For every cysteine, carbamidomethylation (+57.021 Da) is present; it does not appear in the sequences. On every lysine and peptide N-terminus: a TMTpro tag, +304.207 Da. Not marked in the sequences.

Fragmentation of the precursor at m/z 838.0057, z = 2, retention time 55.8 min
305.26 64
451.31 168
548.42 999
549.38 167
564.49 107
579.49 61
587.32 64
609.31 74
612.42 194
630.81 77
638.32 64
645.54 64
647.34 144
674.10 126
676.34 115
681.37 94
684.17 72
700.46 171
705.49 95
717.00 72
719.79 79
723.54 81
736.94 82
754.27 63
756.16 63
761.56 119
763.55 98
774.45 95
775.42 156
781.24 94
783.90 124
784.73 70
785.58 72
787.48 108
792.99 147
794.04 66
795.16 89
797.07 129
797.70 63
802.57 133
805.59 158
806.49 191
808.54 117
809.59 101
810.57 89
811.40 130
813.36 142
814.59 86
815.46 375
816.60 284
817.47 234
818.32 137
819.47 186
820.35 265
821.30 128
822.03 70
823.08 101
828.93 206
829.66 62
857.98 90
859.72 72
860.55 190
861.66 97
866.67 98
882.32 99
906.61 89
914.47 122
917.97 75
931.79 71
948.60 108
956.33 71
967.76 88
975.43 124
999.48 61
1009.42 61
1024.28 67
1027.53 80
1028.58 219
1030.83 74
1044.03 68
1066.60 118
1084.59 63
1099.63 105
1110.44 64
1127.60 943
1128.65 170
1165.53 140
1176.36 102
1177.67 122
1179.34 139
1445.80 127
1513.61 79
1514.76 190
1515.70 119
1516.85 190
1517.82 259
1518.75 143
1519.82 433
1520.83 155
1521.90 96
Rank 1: GPQIDVNVPK [near certain]
Mods: only the fixed ones
Elemental formula: C63[13C]14H129N15[15N]4O21
Precursor error: +0.4 ppm
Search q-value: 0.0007
Organism: Homo sapiens
Neutral mass: 1673.997 Da
Residues the ladder does not order: G1-Q3
Peak assignments: y1 at 451.31 | y2 at 548.42 | y3 at 647.34 | y4 at 761.56 | y5 at 860.55 | y6 at 975.43 | b3 at 587.32 | b4 at 700.46 | b5 at 815.46 | b6 at 914.47 | b7 at 1028.58 | b8 at 1127.60 | a5 at 787.48 | a8 at 1099.63 | prec-H2O²⁺ at 828.93 | y2 isotope at 549.38 | y5 isotope at 861.66 | b8 isotope at 1128.65

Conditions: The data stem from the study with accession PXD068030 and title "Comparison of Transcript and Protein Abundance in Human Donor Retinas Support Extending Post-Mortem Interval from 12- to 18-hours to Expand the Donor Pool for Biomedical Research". The sample analysed here came from Homo sapiens. Enzymatic digestion was performed using trypsin. MS instrument: Orbitrap Eclipse | fragmentation: CID. Low-resolution MS/MS; allow 0.5 m/z on fragment masses.